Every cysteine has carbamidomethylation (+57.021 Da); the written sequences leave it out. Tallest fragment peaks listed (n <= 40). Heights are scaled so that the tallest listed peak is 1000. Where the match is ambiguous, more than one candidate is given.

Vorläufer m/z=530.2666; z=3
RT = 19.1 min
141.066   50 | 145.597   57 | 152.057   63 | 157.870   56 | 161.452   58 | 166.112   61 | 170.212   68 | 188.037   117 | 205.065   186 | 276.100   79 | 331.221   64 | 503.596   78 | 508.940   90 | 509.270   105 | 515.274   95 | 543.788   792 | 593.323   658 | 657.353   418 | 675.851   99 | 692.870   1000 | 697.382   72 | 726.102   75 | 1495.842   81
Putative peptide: GM[Oxidation]AQVGSASAPAVDRR, high, 90%
Mods: oxidation on M2
Molecular formula: C63H109N23O23S
Matched intensity: 77%
Bonds covered: 6 of 15
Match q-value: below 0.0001
Source protein: Dihydroxy-acid dehydratase (ilvD, A0A0D8FWM1)
Protein positions: 216-231
Fragment matches: 141.066 is b_2-CH4SO, 166.112 is y_2^2+, 205.065 is b_2, 276.100 is b_3, 331.221 is y_2, 515.274 is y_10^2+, 543.788 is y_11^2+, 593.323 is y_12^2+, 657.353 is y_13^2+, 692.870 is y_14^2+

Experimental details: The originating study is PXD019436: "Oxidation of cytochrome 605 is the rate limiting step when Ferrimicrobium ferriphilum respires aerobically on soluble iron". Sample source (organism): Ferrimicrobium acidiphilum DSM 19497. Peptides were generated by digestion with trypsin. Which instrument and fragmentation? Orbitrap Fusion and HCD.